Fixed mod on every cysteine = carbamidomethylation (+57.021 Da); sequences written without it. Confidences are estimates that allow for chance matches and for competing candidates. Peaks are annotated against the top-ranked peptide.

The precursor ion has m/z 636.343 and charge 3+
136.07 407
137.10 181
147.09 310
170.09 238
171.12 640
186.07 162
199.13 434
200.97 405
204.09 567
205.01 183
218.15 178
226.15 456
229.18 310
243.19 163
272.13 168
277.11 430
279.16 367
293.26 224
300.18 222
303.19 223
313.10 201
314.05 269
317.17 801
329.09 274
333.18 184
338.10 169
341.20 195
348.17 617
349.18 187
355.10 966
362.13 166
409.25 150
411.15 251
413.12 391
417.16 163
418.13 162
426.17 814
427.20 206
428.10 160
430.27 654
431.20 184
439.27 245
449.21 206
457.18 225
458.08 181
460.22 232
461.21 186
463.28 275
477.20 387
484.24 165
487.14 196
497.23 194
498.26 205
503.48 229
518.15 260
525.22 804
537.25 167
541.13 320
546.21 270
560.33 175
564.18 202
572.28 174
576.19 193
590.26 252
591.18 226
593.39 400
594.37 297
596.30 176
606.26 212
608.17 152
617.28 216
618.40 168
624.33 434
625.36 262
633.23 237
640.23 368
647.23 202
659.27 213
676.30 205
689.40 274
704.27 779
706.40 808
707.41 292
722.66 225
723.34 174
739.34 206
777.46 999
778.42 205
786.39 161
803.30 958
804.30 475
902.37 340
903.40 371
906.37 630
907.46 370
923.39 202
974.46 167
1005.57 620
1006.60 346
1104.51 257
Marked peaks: 136.07 = imm Y, 147.09 = y1, 186.07 = y2-H2O, 204.09 = y2, 279.16 = b2, 300.18 = y3-NH3, 317.17 = y3, 348.17 = a3, 430.27 = y4, 431.20 = y4 M+1, 487.14 = b4-NH3, 503.48 = y9++, 593.39 = y5, 633.23 = b5, 676.30 = a6, 689.40 = y6-NH3, 704.27 = b6, 706.40 = y6, 707.41 = y6 M+1, 739.34 = b13++, 777.46 = y7, 778.42 = y7 M+1, 803.30 = b7, 804.30 = b7 M+1, 902.37 = b8, 906.37 = y8, 907.46 = y8 M+1, 1005.57 = y9, 1006.60 = y9 M+1
Top candidate: YDPQEAVVVEALYILGK
Reliability: 99%
Mods: none
Formula: C89H139N19O27
Monoisotopic mass: 1906.0088 Da
Explained intensity: 40%
From protein: Lytic transglycosylase, catalytic (Tery_2092, Q113J3)
Position in protein: 143-159
Precursor neutral mass: 1906.007 Da
Order taken from the database: Y1-D2, P3-E5

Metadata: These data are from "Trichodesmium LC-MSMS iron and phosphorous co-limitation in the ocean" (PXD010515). The biological source of the sample is Trichodesmium erythraeum IMS101. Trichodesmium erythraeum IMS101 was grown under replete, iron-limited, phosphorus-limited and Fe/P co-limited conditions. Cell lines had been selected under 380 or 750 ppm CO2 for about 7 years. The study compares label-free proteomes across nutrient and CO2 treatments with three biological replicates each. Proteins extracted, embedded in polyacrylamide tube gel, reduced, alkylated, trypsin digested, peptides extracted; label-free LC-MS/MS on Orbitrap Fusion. Experimental condition: strain: IMS101. The proteins had been digested by trypsin. The instrument was Orbitrap Fusion. Expect fragment mass errors of up to 0.5 m/z.